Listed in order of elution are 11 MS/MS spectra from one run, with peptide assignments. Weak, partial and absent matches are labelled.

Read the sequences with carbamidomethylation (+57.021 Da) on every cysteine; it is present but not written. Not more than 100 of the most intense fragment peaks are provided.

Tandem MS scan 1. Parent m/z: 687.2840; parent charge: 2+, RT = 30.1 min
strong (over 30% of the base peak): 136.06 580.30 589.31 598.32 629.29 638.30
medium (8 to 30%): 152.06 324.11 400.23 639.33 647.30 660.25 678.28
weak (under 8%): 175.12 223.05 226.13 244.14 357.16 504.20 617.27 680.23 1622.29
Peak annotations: y_1 +R 175.12, y_3 +PQ 400.23, y_5 +PT 598.32, b_2 +RS(+79.97) 324.11, b_2-H3PO4 226.13, b_4-H2O 504.20, precursor-H3PO4++ 638.30, precursor-H2O++ 678.28
Sequence: RS(+79.97)PTSS(+79.97)PTPQR (65%); RS(+79.97)PT(+79.97)SSPTPQR (10%); RS(+79.97)PTS(+79.97)SPTPQR (5%)
The site of the modification is ambiguous.
Taxon: Homo sapiens

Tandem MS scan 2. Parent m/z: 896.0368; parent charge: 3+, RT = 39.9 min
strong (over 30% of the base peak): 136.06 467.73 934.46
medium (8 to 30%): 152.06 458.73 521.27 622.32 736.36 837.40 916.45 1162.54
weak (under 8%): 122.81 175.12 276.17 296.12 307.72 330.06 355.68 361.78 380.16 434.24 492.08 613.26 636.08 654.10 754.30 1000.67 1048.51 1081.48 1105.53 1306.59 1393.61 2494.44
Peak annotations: y_1 +R 175.12, y_2 +T 276.17, y_4 +GT 434.24, y_5 +S 521.27, y_6 +T 622.32, y_7 +N 736.36, y_8 +T 837.40, y_9 +P 934.46, y_9++ 467.73, y_10 +N 1048.51, y_11 +G 1105.53, y_12 +G 1162.54, y_14 +GS 1306.59, y_15 +S 1393.61, y_9-H2O 916.45, y_9-H2O++ 458.73, b_8-NH3 754.30, PSENNA internal 613.26
Sequence: ASPSENNAGGGS(+79.97)PSSGSGGNPTNTSGTTR (75%); ASPSENNAGGGSPS(+79.97)SGSGGNPTNTSGTTR (5%); AS(+79.97)PSENNAGGGSPSSGSGGNPTNTSGTTR (5%)
The site of the modification is ambiguous.
Taxon: Homo sapiens

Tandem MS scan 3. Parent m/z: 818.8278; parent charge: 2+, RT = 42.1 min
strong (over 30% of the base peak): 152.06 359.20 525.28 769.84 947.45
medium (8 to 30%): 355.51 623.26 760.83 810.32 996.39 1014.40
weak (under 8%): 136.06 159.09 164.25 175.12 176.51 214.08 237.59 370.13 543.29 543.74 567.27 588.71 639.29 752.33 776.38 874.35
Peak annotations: y_1 +R 175.12, y_3 +PS 359.20, y_5 +PS(+79.97) 623.26, y_8 +GGH 874.35, b_11 1014.40, y_5-H3PO4 525.28, y_8-H3PO4 776.38, y_10-H3PO4 947.45, y_11-H3PO4++ 567.27, y_13-H3PO4++ 639.29, b_11-H2O 996.39, precursor-H3PO4++ 769.84, precursor-NH3++ 810.32, Imm-W 159.09
Sequence: SSSGSWGNGGHPS(+79.97)PSR (90%)
Taxon: Homo sapiens
Order taken from the database: S1-N8, G9-H11, P12-S13, P14-S15

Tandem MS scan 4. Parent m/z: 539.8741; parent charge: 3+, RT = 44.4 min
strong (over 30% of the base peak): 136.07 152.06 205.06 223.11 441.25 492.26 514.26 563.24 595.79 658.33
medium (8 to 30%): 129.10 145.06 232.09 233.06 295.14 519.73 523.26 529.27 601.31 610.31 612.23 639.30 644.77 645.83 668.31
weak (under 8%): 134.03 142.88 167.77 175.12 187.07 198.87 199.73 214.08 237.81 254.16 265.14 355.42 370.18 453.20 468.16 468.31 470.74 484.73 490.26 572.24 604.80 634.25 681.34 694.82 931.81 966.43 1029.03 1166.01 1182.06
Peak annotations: y_1 +R 175.12, y_4 +PYG 492.26, y_10++ 612.23, b_2 +SG 145.06, b_3 +S 232.09, y_6-H3PO4 658.33, y_9-H3PO4++ 519.73, y_10-H3PO4++ 563.24, y_11-H3PO4++ 644.77, b_3-H2O 214.08, SGRS(+79.97) internal 468.16
Sequence: SGSYSGRS(+79.97)PS(+79.97)PYGR (95%)
Taxon: Homo sapiens
Order taken from the database: S1-G2, S5-S10, P11-G13

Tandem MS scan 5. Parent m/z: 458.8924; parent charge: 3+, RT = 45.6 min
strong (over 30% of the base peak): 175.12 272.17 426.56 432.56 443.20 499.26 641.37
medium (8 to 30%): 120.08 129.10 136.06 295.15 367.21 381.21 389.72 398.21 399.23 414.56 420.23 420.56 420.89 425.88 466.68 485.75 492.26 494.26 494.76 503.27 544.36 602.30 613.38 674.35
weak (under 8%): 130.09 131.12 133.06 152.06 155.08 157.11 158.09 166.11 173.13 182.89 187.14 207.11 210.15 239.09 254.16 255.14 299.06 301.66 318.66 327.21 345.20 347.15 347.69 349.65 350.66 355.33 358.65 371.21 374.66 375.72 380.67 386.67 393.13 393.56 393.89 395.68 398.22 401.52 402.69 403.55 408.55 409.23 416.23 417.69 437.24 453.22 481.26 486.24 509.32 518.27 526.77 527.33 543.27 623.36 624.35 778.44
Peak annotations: y_1 +R 175.12, y_2 +P 272.17, b_3 +RGL 327.21, b_5 +LS 527.33, b_6 +N 641.37, b_7 +H 778.44, b_7++ 389.72, y_1-H2O 157.11, y_1-NH3 158.09, y_2-H2O 254.16, y_2-NH3 255.14, y_4-H3PO4 398.21, y_5-H3PO4 499.26, y_6-H3PO4++ 318.66, b_5-H2O 509.32, b_6-H2O 623.36, b_6-NH3 624.35, b_7-NH3++ 381.21, b_10-H3PO4++ 503.27, a_6 613.38
Sequence: RGLLSNHTGS(+79.97)PR (80%); RGLLSNHT(+79.97)GSPR (20%)
The site of the modification is ambiguous.
Taxon: Homo sapiens

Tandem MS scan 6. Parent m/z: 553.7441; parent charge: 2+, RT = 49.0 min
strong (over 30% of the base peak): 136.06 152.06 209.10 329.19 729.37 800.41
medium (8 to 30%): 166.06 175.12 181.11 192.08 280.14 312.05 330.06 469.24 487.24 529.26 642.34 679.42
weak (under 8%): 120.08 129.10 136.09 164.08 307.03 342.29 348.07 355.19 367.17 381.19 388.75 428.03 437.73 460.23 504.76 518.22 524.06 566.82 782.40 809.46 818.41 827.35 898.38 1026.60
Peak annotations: y_1 +R 175.12, y_3 +PG 329.19, y_7 827.35, y_8 +A 898.38, y_9++ +H 518.22, b_2 +AH 209.10, b_3 +A 280.14, b_4 +S 367.17, y_5-H3PO4 529.26, y_6-H3PO4 642.34, y_7-H3PO4 729.37, y_8-H3PO4 800.41, y_9-H3PO4++ 469.24, a_2 181.11, precursor-H3PO4++ 504.76
Sequence: AHASLMS(+79.97)PGR (98%)
Taxon: Homo sapiens
Order taken from the database: L5-S7, P8-G9

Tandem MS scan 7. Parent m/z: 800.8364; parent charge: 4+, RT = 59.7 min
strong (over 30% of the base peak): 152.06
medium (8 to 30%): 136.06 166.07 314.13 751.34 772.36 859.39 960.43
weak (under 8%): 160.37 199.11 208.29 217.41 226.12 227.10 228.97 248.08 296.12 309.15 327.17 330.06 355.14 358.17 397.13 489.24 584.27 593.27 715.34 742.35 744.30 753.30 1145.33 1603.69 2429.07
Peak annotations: y_4 489.24, y_6 +PE 715.34, y_6++ 358.17, y_7 +G 772.36, y_8 +S 859.39, y_9 +T 960.43, y_11++ +PQ 593.27, y_11-H2O++ 584.27, b_14-H3PO4++ 753.30, PES-H2O internal 296.12, PQT-H2O internal 309.15, PES internal 314.13, PQT internal 327.17
Sequence: S(+79.97)SEEVDGQHPAQEEVPESPQTSGPEAENR (40%); SS(+79.97)EEVDGQHPAQEEVPESPQTSGPEAENR (35%); SSEEVDGQHPAQEEVPES(+79.97)PQTSGPEAENR (15%)
The site of the modification is ambiguous.
Taxon: Homo sapiens

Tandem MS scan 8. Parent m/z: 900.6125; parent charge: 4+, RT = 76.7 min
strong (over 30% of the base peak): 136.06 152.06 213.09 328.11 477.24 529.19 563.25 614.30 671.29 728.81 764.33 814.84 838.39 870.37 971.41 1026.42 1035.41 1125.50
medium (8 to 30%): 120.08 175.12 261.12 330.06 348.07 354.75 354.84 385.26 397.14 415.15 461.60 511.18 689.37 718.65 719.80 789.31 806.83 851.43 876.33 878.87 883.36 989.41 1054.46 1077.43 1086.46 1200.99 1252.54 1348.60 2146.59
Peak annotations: y_1 +R 175.12, y_4 +STN 477.24, y_5 +H 614.30, y_7 +SH 838.39, y_9 +SE 1054.46, y_10 +A 1125.50, y_10++ 563.25, y_12++ +TD 671.29, y_13++ +D 728.81, y_14++ +A 764.33, y_15++ +T 814.84, y_16++ +Q 878.87, b_2 +DP 213.09, b_3 +D 328.11, b_4 +S 415.15, b_5 +N 529.19, b_7 +PY 789.31, b_8 +S 876.33, b_9 +L 989.41, y_13-H2O++ 719.80, y_16-NH3++ 870.37, y_19-H3PO4++ 1035.41, b_4-H2O 397.14, b_5-H2O 511.18, b_9-H2O 971.41, PY internal 261.12
Sequence: DPDSNPYSLLDNTES(+79.97)DQTADTDASESHHSTNR (90%); DPDSNPYSLLDNT(+79.97)ESDQTADTDASESHHSTNR (10%)
The site of the modification is ambiguous.
Taxon: Homo sapiens
Order taken from the database: D1-P2, P6-Y7, L10-D16, T21-D22, S24-E25, S26-H27, S29-N31

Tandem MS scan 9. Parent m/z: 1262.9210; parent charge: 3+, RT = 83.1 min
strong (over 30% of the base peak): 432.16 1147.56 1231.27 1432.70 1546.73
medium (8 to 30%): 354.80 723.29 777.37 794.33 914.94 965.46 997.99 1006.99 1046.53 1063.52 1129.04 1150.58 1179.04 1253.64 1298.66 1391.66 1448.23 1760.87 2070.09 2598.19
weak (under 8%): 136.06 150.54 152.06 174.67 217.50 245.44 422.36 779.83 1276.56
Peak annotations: y_7 777.37, y_11 1147.56, y_14 +PTS 1432.70, y_15 +N 1546.73, y_17 +TI 1760.87, y_28++ 1448.23, b_4-H3PO4 432.16, b_7-H3PO4 723.29, b_8-H3PO4 794.33, b_15-NH3++ 779.83, b_22-H3PO4++ 1129.04
Sequence: (-17.03)-QHS(+79.97)NPGHAGPFPVVSVHNTTINPTSPTTATMANANR (60%)

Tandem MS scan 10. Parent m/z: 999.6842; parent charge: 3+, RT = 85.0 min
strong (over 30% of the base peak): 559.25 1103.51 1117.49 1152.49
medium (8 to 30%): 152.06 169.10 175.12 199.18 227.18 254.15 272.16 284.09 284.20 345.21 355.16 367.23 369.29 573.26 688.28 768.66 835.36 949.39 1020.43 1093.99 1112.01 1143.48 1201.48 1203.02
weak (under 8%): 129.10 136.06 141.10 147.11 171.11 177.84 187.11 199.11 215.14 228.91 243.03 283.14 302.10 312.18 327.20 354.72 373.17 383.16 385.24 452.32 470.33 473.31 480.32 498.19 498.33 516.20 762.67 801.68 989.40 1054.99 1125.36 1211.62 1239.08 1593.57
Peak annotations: y_1 +R 175.12, y_2 +H 312.18, y_4 +TC 573.26, y_5 +D 688.28, y_6 +F 835.36, y_7 +N 949.39, y_8 +A 1020.43, y_9 +P 1117.49, y_9++ 559.25, b_3 +EGD 302.10, b_5 +VD 516.20, b_3-H2O 284.09, b_4-H2O 383.16, b_5-H2O 498.19, PAN internal 283.14
Sequence: EGDVDVS(+79.97)DS(+79.97)DDEDDNLPANFDTCHR (90%)
Taxon: Homo sapiens
Order taken from the database: E1-D3, V4-D5, V6-L16, T22-C23

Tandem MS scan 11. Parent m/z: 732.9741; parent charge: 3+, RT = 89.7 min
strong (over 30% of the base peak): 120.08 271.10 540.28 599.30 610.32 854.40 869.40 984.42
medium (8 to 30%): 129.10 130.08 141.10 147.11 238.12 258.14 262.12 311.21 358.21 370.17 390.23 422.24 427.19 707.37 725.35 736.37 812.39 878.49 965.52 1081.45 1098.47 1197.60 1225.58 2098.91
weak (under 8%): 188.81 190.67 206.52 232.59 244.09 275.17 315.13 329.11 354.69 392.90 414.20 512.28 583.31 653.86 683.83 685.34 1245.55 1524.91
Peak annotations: y_1 +K 147.11, y_2 +Q 275.17, y_3 +F 422.24, y_5 +ST 610.32, y_6 +D 725.35, y_7 +S 812.39, y_8 +G 869.40, y_9 +D 984.42, y_10 +N 1098.47, y_11 +F 1245.55, y_1-H2O 129.10, y_1-NH3 130.08, y_2-NH3 258.14, b_3-H3PO4 271.10, b_4-H3PO4 370.17, b_5-H3PO4 427.19, b_6-H3PO4 540.28, b_9-H3PO4 854.40, b_10-H2O 1081.45, QD internal 244.09, FN internal 262.12, QDA internal 315.13, GIQD internal 414.20, Imm-F 120.08
Sequence: S(+79.97)NSVGIQDAFNDGSDSTFQK (55%); SNS(+79.97)VGIQDAFNDGSDSTFQK (45%)
The site of the modification is ambiguous.
Taxon: Homo sapiens

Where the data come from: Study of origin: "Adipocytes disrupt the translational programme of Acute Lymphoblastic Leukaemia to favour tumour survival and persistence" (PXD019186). Sample species: Homo sapiens. Sample conditions: strain: Nalm-6; material: leukaemia cells isolated from co-culture; health: acute lymphoblastic leukaemia; medium: RPMI 1640 with 10% FBS; extract: phosphopeptides (TiO2 enrichment). Proteolysis: trypsin. For these measurements the instrument was Q Exactive.